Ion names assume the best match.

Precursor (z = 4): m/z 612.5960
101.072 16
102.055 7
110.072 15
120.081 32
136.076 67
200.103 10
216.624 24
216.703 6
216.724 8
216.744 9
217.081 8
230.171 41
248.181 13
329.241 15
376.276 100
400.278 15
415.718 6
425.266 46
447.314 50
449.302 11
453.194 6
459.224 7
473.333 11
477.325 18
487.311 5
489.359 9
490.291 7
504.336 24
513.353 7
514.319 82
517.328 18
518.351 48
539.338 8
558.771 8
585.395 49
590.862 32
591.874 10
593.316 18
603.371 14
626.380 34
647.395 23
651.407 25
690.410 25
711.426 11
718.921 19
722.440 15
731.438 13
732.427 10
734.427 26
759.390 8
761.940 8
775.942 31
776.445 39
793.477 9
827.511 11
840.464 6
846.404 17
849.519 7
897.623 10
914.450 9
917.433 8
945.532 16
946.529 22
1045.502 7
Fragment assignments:
376.28: y1+ +K(+229.16)
447.31: y2+ +A
518.35: y3+ +A
647.40: y4+ +E
734.43: y5+ +S
849.52: b3+ +(+229.16)-K(+229.16)FN(+0.98)
425.27: b3++
517.33: b5++ +AL
590.86: b6++ +F
626.38: b7++ +A
690.41: b8++ +Q
718.92: b9++ +G
775.94: b10++ +N
200.10: internal AQ
217.08: internal SE
101.07: imm(Q)
102.06: imm(E)
120.08: imm(F)
136.08: imm(Y)
230.17: cleaved tag
776.45: b10++ isotope
Proposed peptide: (+229.16)-K(+229.16)FN(+0.98)ALFAQGNYSEAAK(+229.16)
Conf.: firm
Other possibilities: none
Modifications: a TMT 6/10/11-plex tag on the N-terminus, a TMT 6/10/11-plex tag on K1, deamidation on N3 and a TMT 6/10/11-plex tag on K16
Elemental formula: C104[13C]12H178N23[15N]3O31
Precursor mass error: +3.4 ppm
Cleavages seen: 12 of 15
Protein match: Clathrin heavy chain 1 (Cltc, P11442)
Position in protein: 367-382
Protein's organism: Rattus norvegicus
Observed mass: 2446.355 Da
Order not fixed by the main ion series: K1-N3, A4-L5

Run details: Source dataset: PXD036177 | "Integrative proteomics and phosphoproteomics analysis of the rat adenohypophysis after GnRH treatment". The sample under study is from Rattus norvegicus. Experimental condition: material: adenohypophysis; multiplexed conditions: negative control and GnRH (gonadorelin) treated. The protease used was trypsin. Which instrument and fragmentation? Q Exactive HF and HCD.